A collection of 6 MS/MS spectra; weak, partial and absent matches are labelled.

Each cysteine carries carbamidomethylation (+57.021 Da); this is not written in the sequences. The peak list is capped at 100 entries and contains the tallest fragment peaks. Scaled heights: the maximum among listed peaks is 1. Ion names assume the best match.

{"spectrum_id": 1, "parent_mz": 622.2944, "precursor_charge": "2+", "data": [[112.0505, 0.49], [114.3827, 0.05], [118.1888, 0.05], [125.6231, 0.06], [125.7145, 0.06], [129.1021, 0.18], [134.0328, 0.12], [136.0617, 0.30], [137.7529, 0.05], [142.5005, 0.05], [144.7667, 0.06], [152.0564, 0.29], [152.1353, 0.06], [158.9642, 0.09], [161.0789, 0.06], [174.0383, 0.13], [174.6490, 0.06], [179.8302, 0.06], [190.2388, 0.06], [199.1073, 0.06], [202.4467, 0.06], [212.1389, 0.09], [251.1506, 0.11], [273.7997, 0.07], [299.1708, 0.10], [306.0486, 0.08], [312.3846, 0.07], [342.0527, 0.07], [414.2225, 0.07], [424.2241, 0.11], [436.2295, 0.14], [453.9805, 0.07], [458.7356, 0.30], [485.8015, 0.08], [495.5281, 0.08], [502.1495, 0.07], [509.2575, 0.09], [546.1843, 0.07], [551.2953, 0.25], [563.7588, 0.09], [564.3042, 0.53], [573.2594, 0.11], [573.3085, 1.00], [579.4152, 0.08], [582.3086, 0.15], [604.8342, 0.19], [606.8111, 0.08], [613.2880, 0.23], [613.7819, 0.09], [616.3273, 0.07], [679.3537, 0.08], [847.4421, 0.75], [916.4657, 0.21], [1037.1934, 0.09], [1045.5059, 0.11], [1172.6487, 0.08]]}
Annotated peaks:
- y(3) +FNR, 436.2295
- y(5) +KD, 679.3537
- y(7) +PA, 847.4421
- y(7)++, 424.2241
- y(8)-H3PO4, 916.4657
- y(8)-H3PO4++, 458.7356
- y(9)-H3PO4++, 509.2575
- b(2)-H2O, 212.1389
- b(3)-H3PO4, 299.1708
- prec-H3PO4++, 573.3085
- prec-H2O++, 613.2880
- prec-NH3++, 613.7819
Interpretation: KTS(+79.97)PAKDFNR
Est. probability: 98%
Alternative assignments: none found

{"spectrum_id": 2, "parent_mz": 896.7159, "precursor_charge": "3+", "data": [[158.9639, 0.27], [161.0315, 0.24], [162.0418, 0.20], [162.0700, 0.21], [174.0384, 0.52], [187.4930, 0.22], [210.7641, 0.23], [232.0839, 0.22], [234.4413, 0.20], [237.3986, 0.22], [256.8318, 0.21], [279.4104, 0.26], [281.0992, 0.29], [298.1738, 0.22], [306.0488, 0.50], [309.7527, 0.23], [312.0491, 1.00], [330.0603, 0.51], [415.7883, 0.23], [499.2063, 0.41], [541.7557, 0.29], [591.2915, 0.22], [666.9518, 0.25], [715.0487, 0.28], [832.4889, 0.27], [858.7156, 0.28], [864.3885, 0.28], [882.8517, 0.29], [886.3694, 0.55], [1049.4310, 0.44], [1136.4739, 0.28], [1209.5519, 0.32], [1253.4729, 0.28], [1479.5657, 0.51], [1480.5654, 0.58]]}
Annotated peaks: no assignments
Interpretation: none found

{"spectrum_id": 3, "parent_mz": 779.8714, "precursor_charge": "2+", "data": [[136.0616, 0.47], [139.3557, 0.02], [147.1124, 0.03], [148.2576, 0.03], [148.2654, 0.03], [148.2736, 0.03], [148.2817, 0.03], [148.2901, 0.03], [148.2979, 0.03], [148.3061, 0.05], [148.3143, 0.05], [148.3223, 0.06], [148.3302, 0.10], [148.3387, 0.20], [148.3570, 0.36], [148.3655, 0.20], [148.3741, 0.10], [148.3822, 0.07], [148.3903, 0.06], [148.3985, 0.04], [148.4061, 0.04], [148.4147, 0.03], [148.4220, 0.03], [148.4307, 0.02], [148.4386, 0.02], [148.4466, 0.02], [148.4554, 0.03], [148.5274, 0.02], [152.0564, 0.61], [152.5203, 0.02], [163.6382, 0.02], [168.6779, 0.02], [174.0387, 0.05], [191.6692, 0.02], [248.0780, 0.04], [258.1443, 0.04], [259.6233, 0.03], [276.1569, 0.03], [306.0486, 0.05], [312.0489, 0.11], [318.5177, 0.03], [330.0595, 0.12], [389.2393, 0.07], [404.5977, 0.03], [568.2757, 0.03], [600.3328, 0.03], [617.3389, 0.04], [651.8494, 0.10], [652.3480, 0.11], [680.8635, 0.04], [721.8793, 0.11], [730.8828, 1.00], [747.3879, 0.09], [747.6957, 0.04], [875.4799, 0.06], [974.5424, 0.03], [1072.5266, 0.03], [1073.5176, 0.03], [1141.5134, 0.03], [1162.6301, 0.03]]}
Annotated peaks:
- y(1) +K, 147.1124
- y(2) +E, 276.1569
- y(3) +L, 389.2393
- y(7), 747.3879
- y(8) +K, 875.4799
- y(9) +V, 974.5424
- y(11) +ST, 1162.6301
- y(12)++ +A, 617.3389
- y(2)-H2O, 258.1443
- y(13)-H3PO4++, 651.8494
- b(12)-H3PO4, 1072.5266
- prec-H3PO4++, 730.8828
- y(13)-H3PO4++ iso1, 652.3480
- b(12)-H3PO4 iso1, 1073.5176
Interpretation: TGS(+79.97)ASTVKGSVDLEK
Est. probability: 75%
Alternative assignments: T(+79.97)GSASTVKGSVDLEK (confidence 20%)
Positional isomers that this scan does not fully resolve.

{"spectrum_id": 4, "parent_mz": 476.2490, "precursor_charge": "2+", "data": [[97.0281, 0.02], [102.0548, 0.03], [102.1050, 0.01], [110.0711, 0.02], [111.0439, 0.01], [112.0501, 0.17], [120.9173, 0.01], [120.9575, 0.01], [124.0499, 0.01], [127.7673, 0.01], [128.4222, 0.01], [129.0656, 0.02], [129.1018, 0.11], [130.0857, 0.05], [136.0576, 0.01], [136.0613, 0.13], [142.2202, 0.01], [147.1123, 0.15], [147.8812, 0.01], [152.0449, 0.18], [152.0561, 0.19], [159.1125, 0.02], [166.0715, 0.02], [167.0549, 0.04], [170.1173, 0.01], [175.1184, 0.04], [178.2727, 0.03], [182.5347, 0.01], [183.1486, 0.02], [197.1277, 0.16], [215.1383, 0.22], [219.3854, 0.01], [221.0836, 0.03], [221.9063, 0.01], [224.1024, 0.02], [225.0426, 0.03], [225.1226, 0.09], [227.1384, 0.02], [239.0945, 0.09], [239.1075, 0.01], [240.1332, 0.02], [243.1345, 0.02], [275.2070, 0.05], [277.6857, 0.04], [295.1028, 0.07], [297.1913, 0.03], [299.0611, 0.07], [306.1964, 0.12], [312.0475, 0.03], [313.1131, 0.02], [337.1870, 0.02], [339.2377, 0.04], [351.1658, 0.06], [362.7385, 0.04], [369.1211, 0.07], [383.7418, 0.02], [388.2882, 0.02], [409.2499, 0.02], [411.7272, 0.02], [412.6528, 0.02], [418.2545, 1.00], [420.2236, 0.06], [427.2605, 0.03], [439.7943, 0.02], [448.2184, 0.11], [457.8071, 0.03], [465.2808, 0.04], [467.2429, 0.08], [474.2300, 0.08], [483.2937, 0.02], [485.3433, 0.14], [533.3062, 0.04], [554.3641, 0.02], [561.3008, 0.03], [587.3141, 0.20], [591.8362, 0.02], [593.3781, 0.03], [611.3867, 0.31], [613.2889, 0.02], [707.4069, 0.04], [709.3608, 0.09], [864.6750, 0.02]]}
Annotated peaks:
- y(1) +K, 147.1123
- y(2) +K, 275.2070
- y(3) +L, 388.2882
- y(4) +P, 485.3433
- y(6) +GS(+79.97), 709.3608
- y(7)++ +L, 411.7272
- b(2) +EL, 243.1345
- y(1)-H2O, 129.1018
- y(1)-NH3, 130.0857
- y(5)-H3PO4, 554.3641
- y(5)-H3PO4++, 277.6857
- y(6)-H3PO4, 611.3867
- y(6)-H3PO4++, 306.1964
- y(7)-H3PO4++, 362.7385
- b(2)-H2O, 225.1226
- b(7)-H3PO4, 707.4069
- a(1), 102.0548
- a(2), 215.1383
- prec-H3PO4++, 427.2605
- prec-H2O++, 467.2429
- int(PLK), 339.2377
Interpretation: ELGS(+79.97)PLKK
Est. probability: 99%
Alternative assignments: none found

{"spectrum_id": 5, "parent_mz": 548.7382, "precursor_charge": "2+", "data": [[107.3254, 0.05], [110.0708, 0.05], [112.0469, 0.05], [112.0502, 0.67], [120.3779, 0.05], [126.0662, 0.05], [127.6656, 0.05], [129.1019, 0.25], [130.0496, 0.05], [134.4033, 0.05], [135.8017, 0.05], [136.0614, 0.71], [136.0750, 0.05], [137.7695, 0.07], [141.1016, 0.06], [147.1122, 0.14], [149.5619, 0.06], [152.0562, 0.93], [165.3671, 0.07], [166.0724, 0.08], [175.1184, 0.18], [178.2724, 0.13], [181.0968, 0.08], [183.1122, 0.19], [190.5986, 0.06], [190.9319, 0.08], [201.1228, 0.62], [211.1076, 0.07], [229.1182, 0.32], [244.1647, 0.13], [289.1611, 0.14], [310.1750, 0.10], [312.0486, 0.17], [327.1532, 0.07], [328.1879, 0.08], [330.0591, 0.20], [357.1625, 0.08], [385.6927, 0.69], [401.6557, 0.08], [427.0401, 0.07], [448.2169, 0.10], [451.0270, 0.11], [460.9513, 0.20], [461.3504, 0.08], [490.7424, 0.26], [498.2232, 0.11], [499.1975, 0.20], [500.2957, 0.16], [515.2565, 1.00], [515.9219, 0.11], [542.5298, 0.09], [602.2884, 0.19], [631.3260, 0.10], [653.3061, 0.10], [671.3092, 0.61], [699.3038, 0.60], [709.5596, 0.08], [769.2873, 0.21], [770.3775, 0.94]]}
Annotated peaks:
- y(1) +R, 175.1184
- y(2) +N, 289.1611
- y(4) +PE, 515.2565
- y(5) +S, 602.2884
- y(6) +S(+79.97), 769.2873
- b(2) +EV, 229.1182
- b(3) +V, 328.1879
- y(6)-H3PO4, 671.3092
- y(7)-H3PO4, 770.3775
- y(7)-H3PO4++, 385.6927
- b(2)-H2O, 211.1076
- b(3)-H2O, 310.1750
- a(2), 201.1228
Interpretation: EVVS(+79.97)SPENR
Est. probability: 98%
Alternative assignments: none found

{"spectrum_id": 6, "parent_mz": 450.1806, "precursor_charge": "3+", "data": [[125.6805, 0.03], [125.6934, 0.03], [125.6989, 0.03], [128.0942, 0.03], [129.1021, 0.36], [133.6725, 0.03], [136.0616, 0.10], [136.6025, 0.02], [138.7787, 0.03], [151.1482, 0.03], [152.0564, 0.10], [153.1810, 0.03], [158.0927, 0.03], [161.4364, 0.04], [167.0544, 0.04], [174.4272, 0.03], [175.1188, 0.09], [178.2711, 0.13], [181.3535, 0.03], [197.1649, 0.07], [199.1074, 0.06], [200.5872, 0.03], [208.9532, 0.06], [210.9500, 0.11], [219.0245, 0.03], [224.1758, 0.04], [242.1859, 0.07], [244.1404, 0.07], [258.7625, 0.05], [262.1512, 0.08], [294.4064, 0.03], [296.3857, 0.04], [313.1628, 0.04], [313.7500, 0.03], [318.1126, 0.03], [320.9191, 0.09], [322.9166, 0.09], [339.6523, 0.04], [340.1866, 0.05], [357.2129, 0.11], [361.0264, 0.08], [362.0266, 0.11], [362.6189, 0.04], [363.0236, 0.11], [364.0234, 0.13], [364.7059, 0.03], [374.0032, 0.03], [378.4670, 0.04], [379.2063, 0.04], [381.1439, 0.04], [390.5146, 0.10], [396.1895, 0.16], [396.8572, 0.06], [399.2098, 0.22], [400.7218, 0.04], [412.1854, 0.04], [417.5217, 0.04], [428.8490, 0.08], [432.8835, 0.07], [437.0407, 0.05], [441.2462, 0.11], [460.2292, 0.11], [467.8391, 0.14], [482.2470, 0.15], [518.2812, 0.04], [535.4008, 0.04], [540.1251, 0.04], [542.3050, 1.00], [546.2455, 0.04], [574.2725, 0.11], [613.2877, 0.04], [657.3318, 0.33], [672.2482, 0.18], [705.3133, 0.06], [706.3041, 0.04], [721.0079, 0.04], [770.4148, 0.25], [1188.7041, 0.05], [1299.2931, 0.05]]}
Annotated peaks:
- y(1) +R, 175.1188
- y(2) +S, 262.1512
- y(3) +H, 399.2098
- y(4) +M(+15.99), 546.2455
- b(2) +RS, 244.1404
- b(5) +S(+79.97)FN, 672.2482
- y(1)-NH3, 158.0927
- y(4)-CH4SO, 482.2470
- y(5)-CH4SO, 613.2877
- b(3)-H3PO4, 313.1628
- b(4)-H3PO4, 460.2292
- b(5)-H3PO4, 574.2725
- b(6)-H3PO4, 705.3133
- prec-H3PO4+++, 417.5217
- prec-CH4SO+++, 428.8490
Interpretation: RSS(+79.97)FNMM(+15.99)HSR
Est. probability: 80%
Alternative assignments: RS(+79.97)SFNMM(+15.99)HSR (confidence 15%)
Positional isomers that this scan does not fully resolve.

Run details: Species listed for the study: Saccharomyces cerevisiae and Homo sapiens. Spectra from Orbitrap Fusion Lumos.